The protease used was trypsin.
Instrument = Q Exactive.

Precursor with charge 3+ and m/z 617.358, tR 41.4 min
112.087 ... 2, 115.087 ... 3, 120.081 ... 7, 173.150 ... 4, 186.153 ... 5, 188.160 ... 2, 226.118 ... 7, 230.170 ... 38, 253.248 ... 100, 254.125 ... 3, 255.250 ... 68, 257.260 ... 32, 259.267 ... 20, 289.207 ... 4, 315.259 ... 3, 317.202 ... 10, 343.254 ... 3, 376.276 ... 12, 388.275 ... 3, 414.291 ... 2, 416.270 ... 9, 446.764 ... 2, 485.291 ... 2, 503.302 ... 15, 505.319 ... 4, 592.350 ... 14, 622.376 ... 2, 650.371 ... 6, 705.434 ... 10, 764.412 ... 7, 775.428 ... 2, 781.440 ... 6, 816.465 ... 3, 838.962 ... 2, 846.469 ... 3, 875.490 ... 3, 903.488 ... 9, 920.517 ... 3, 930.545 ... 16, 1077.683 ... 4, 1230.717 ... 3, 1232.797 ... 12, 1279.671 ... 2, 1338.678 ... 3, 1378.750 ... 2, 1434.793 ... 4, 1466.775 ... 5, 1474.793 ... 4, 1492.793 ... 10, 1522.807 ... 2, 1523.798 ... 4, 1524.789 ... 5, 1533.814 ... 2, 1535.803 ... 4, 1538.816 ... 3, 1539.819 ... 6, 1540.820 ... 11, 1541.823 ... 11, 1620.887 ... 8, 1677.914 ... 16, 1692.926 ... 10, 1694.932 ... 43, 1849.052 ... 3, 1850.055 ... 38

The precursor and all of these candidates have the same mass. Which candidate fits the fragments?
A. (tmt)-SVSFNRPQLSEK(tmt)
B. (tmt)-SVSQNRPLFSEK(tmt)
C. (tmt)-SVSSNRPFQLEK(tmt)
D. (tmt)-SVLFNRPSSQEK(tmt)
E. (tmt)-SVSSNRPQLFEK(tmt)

Result: A, (tmt)-SVSFNRPQLSEK(tmt).

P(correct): 0.99
Peak assignments:
mz,ion
112.087,immonium R-NH3
120.081,immonium F
230.170,cleaved tag
289.207,a1
317.202,b1
376.276,y1
388.275,a2
416.270,b2
485.291,b3-H2O
503.302,b3
505.319,y2
592.350,y3
622.376,a4
650.371,b4
705.434,y4
764.412,b5
816.465,y5-NH3
903.488,b6-NH3
920.517,b6
930.545,y6
1434.793,y10
1474.793,b11
1850.055,prec